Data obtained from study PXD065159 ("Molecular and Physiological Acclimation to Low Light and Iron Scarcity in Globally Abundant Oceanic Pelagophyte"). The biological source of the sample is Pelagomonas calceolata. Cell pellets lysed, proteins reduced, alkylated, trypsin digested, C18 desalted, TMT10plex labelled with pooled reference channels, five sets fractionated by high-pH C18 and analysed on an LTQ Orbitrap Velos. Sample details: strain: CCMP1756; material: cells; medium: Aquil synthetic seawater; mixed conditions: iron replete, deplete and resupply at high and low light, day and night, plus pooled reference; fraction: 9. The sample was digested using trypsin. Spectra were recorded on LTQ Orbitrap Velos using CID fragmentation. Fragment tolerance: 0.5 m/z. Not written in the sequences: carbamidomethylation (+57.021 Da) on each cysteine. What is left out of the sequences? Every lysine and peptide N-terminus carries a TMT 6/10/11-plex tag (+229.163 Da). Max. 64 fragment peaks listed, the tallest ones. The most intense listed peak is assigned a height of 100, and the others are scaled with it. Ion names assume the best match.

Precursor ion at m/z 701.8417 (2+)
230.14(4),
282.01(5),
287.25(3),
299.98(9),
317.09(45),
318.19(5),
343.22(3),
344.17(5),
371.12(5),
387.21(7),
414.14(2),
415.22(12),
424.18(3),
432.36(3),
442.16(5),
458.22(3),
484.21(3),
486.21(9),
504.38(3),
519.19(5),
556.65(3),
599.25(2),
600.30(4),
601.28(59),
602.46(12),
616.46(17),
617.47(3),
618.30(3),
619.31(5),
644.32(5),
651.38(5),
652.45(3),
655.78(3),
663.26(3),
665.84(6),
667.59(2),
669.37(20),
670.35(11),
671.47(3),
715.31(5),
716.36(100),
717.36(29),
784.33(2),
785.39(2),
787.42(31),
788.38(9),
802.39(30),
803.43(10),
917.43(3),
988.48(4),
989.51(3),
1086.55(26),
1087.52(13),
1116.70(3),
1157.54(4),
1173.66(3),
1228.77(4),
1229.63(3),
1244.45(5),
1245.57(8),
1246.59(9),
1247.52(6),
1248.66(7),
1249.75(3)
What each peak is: b1 (287.25) | y3 (317.09) | a3 (387.21) | y4-H2O (414.14) | b3 (415.22) | y4 (432.36) | a4 (458.22) | b4 (486.21) | y5 (519.19) | y6-NH3 (599.25) | b5 (601.28) | b5 iso1 (602.46) | y6 (616.46) | y6 iso1 (617.47) | y7-H2O (669.37) | b6 (716.36) | b6 iso1 (717.36) | y8-H2O (784.33) | y8-NH3 (785.39) | b7 (787.42) | b7 iso1 (788.38) | y8 (802.39) | y8 iso1 (803.43) | y9 (917.43) | y10 (988.48) | y10 iso1 (989.51) | b10 (1086.55) | b10 iso1 (1087.52) | b11 (1157.54)
Likeliest peptide: GGAADDAPSDAAR (prob. 0.99)
Formula: C53[13C]4H92N17[15N]O23 | Monoisotopic mass: 1401.6687 Da | Precursor error: +0.1 ppm | Taxon: Pelagomonas calceolata | Observed mass: 1401.669 Da